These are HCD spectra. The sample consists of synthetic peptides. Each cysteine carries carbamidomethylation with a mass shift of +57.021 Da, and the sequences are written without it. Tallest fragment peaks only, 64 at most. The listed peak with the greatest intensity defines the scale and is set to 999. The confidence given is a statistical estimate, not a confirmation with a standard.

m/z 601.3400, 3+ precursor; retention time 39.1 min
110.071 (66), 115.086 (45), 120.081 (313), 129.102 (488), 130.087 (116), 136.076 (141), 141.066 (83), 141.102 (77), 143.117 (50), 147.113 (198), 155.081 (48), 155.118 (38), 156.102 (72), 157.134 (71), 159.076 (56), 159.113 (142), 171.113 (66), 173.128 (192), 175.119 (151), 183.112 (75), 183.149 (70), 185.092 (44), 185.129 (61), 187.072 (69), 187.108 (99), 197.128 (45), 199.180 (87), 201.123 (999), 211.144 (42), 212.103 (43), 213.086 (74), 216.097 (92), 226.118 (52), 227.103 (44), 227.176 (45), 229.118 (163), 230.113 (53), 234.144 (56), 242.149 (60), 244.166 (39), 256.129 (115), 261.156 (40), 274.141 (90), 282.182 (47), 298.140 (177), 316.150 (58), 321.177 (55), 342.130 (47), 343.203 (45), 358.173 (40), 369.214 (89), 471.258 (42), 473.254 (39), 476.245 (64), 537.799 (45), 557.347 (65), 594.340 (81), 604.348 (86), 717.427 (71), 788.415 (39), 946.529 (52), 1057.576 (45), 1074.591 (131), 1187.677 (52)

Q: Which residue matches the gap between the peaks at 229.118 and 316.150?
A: Between the peaks lies a gap of 87.032, matching serine (S), for which the residue mass is 87.032.

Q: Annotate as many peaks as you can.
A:
y(1) 147.113
y(2) 261.156
y(4) 476.245
y(5) 604.348
y(6) 717.427
y(8) 946.529
y(10) 1074.591
y(10)^2 537.799
y(11) 1187.677
y(11)^2 594.340
b(2) 229.118
b(3) 316.150
y(1)-H2O 129.102
y(1)-NH3 130.087
y(4)-NH3^2 230.113
y(10)-NH3 1057.576
b(3)-H2O 298.140
a(2) 201.123
IGA internal 242.149
SVS-H2O internal 256.129
SVS internal 274.141
GATQ internal 358.173

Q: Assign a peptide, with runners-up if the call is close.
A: DISVSIIGATQIKNTNK - confident, 99%

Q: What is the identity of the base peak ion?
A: m/z: 201.123 | Ion: a(2) | Description: the first 2 residues (DI), charge 1+, minus CO